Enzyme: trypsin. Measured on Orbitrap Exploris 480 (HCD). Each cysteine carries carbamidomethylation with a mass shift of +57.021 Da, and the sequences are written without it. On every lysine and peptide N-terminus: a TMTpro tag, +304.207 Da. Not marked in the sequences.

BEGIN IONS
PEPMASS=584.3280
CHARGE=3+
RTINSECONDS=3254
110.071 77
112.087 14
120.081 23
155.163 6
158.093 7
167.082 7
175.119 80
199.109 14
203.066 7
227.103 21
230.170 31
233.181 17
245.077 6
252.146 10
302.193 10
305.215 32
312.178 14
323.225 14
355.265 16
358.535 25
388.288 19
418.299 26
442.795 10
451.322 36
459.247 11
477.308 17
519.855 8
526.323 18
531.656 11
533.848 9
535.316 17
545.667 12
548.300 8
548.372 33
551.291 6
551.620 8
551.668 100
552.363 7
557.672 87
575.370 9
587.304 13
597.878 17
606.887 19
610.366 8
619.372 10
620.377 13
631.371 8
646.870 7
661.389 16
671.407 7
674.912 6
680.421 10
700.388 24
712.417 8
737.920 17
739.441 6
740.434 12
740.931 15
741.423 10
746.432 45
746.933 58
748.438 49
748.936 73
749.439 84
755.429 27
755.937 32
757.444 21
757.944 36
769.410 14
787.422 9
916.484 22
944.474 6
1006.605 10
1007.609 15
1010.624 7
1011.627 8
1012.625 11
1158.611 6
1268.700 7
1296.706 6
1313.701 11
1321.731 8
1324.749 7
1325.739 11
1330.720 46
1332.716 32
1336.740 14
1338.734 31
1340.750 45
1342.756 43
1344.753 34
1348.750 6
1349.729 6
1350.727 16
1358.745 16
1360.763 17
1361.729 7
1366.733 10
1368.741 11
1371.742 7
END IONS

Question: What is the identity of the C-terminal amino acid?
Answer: Arginine, R.

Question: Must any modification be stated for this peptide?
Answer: Yes, modified as follows: phosphorylation on S3.

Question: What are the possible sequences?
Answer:
1. KFS(+79.97)LQFHR	0.99

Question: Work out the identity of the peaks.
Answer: 175.119 -> y1; 312.178 -> y2; 459.247 -> y3; 587.304 -> y4; 700.388 -> y5; 442.795 -> b2^2; 646.870 -> b5^2; 158.093 -> y1-NH3; 769.410 -> y6-H3PO4; 916.484 -> y7-H3PO4; 477.308 -> b3-H3PO4^2; 533.848 -> b4-H3PO4^2; 597.878 -> b5-H3PO4^2; 671.407 -> b6-H3PO4^2; 551.668 -> prec-H3PO4^3; 110.071 -> Imm-H; 112.087 -> Imm-R-NH3; 120.081 -> Imm-F; 305.215 -> tag ion